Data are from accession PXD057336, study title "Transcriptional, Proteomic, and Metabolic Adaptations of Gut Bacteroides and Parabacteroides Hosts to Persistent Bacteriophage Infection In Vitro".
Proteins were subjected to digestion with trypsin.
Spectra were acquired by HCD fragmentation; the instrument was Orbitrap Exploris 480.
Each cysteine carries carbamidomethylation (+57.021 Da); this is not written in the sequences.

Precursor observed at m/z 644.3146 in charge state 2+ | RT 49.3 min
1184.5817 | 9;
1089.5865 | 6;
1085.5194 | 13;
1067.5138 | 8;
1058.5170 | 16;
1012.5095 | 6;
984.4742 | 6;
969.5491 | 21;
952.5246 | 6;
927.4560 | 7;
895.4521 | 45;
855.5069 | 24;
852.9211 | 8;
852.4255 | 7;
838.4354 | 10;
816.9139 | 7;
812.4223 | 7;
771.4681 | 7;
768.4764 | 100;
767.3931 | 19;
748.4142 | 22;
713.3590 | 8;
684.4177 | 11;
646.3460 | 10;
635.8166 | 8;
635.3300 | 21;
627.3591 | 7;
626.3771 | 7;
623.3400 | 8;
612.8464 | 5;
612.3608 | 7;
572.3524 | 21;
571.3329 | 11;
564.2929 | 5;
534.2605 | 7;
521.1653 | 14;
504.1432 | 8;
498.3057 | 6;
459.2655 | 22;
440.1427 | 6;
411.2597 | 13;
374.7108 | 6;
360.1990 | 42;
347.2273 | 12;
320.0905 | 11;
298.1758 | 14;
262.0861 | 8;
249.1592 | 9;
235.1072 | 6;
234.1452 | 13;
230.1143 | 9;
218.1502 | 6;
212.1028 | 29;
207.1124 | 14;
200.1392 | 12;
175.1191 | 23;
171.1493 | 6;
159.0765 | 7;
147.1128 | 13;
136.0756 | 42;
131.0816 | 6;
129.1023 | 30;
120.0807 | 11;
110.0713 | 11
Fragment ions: 147.1128 (y1 +K) | 218.1502 (y2 +A) | 623.3400 (y5 +YEI) | 767.3931 (y7 +GS) | 838.4354 (y8 +A) | 895.4521 (y9 +G) | 1058.5170 (y10 +Y) | 159.0765 (b2 +AS) | 230.1143 (b3 +A) | 129.1023 (y1-18) | 200.1392 (y2-18) | 212.1028 (b3-18) | 131.0816 (a2) | 136.0756 (imm Y)
Suggested sequence: ASAYGAGSYEIAK
ID confidence: 99%
Formula: C57H86N14O20
Calculated mass: 1286.6143 Da
Matched intensity: 28%
Bonds covered: 8 of 12
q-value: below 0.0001
Observed mass: 1286.615 Da